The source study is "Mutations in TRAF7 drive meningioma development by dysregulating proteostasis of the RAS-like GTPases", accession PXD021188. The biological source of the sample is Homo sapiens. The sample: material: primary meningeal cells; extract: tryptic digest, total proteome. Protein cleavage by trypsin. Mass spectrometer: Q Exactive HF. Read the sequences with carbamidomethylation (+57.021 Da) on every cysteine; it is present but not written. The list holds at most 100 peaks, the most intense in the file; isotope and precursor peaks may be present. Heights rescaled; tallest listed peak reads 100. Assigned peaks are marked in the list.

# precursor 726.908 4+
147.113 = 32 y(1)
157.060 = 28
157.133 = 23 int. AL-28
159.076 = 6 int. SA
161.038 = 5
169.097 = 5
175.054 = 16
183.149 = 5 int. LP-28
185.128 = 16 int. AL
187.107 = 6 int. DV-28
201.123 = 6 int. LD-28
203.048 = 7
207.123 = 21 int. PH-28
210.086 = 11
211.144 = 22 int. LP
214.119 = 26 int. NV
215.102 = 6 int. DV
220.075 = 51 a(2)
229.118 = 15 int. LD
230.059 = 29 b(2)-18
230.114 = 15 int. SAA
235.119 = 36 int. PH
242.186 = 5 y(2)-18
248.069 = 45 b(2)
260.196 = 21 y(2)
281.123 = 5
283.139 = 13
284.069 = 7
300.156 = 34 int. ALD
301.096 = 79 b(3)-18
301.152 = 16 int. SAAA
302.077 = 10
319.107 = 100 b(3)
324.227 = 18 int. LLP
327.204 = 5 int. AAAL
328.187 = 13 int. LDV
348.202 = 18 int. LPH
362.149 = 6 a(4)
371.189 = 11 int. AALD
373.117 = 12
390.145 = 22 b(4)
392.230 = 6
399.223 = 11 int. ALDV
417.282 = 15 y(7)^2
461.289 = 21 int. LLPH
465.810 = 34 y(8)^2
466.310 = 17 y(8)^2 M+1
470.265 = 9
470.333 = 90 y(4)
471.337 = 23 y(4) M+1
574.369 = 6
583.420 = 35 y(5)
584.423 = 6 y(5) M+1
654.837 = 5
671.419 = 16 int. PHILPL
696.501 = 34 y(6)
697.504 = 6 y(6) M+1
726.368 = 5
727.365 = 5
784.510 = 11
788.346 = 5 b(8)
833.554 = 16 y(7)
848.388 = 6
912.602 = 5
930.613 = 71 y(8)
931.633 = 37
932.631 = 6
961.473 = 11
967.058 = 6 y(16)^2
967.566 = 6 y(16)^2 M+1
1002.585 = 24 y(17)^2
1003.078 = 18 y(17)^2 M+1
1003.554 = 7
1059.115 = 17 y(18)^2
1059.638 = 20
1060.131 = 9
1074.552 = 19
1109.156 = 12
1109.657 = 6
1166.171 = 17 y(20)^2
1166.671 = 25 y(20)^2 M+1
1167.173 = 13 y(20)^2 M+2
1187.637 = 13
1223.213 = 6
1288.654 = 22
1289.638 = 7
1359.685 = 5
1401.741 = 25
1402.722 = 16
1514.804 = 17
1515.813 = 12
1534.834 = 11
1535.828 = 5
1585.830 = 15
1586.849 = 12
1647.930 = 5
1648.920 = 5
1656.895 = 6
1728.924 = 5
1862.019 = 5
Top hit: CSAAALDVLANVYRDELLPHILPLLK
Conf.: confident, 99%
Intensity explained: 71%
Cleavages seen: 14 of 25
Protein match: Transportin-1 (TNPO1, Q92973)
Species: Homo sapiens
Measured neutral mass: 2903.603 Da
Order not fixed by the main ion series: C1-S2, A5-L6, D7-V8, N11-L18, P23-L24